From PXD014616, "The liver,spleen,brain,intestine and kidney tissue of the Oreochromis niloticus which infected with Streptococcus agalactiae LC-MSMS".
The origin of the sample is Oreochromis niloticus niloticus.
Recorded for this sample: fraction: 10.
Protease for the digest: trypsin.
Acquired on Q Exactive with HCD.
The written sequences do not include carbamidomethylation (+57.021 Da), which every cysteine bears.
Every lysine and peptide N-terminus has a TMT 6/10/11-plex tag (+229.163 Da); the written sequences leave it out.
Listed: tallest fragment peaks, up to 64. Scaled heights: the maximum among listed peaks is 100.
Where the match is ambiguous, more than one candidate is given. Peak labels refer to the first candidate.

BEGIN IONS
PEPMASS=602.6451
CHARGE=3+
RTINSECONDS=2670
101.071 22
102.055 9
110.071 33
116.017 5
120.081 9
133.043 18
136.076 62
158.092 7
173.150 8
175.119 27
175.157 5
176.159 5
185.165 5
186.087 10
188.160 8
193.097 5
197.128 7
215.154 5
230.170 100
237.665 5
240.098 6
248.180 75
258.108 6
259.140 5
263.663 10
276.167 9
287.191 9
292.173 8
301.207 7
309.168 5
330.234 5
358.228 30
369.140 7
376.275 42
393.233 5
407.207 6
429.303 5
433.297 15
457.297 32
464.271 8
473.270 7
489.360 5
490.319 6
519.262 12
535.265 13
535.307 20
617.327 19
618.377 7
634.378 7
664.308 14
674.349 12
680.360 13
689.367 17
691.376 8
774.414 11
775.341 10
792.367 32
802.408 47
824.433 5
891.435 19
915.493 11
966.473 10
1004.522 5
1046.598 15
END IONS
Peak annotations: y1 at 175.119, y2 at 276.167, y3 at 407.207, y4 at 535.265, y5 at 664.308, y6 at 792.367, y7 at 891.435, y8 at 1004.522, b1 at 358.228, b2 at 457.297, b3 at 617.327, b4 at 674.349, b5 at 802.408, b6 at 915.493, y1-NH3 at 158.092, y2-NH3 at 259.140, y6-NH3 at 775.341, a1 at 330.234, a2 at 429.303, a5 at 774.414, Imm-Q at 101.071, Imm-E at 102.055, Imm-C(cam) at 133.043, cleaved tag at 230.170
Hits:
1. QVCGQLVQEQMTR (99%)
Mods: only the fixed ones
Elemental formula: C71[13C]4H129N22[15N]O24S2
Precursor error: +0.4 ppm
Matched intensity: 48%
Bond coverage: 12 of 12
Protein: Collagen alpha-1(XII) chain (col12a1b, A0A669BA85)
Organism: Oreochromis niloticus
Observed mass: 1804.913 Da